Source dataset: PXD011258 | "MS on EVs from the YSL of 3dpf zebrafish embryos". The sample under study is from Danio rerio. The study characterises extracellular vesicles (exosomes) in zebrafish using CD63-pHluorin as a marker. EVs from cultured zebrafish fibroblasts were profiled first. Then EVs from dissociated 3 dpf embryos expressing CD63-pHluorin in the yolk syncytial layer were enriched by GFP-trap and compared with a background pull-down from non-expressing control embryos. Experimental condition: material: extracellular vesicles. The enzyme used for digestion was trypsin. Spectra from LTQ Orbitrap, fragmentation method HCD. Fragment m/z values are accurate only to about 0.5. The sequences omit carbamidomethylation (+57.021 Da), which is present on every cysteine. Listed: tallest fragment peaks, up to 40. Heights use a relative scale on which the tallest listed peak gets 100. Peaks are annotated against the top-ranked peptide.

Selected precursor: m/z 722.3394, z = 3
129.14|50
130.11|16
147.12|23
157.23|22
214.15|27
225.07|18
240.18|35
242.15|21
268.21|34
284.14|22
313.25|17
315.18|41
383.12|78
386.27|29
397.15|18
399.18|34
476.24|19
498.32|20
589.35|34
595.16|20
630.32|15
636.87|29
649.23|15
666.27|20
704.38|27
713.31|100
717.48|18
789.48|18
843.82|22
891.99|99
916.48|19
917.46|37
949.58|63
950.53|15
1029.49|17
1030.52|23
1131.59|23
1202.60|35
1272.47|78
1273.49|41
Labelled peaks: 147.12 y1 +K; 315.18 y3 +PA; 386.27 y4 +A; 630.32 y6 +ED; 1272.47 y11; 636.87 y11^2+; 843.82 y15^2+; 891.99 y16^2+ +P; 949.58 y17^2+ +D; 268.21 b2 +[Delta:H(2)C(2)]-IQ; 383.12 b3 +D; 666.27 b6 +PDA; 129.14 y1-H2O; 649.23 b6-NH3; 240.18 a2; 595.16 b5 or y16^3+; 1273.49 y11 isotope
Call: [Delta:H(2)C(2)]-IQDPDAVKPEDWDEDAPAK
Certainty: 90%
Mods: an acetaldehyde adduct on the N-terminus | Monoisotopic mass: 2163.9960 Da | Backbone bonds with an ion: 9 of 18 | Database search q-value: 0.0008 | Protein match: Calnexin (canx, F1QKS4) | Location: 301-319 | Observed mass: 2163.996 Da